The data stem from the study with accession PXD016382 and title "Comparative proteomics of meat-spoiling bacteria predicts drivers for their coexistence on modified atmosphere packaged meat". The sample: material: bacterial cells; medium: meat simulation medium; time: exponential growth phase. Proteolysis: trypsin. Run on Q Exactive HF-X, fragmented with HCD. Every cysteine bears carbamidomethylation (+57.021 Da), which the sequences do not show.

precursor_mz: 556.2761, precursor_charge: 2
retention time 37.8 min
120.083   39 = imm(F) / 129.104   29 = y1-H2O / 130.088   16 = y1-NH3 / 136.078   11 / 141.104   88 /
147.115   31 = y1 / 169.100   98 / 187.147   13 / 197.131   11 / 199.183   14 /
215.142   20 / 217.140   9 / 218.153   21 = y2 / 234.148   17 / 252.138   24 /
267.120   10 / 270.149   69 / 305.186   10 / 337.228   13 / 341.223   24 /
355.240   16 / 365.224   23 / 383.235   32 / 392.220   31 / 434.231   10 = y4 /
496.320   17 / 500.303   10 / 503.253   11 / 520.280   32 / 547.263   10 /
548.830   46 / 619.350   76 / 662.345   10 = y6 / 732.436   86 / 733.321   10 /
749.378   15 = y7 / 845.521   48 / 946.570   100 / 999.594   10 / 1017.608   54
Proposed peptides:
  QSFSDLTDAK - 90%
Formula: C47H74N12O19; Monoisotopic mass: 1110.5193 Da; Precursor error: +16.5 ppm; Intensity explained: 14%; Bond coverage: 5 of 9; Precursor neutral mass: 1110.538 Da; Residues the ladder does not order: Q1-F3, D5-L6, T7-D8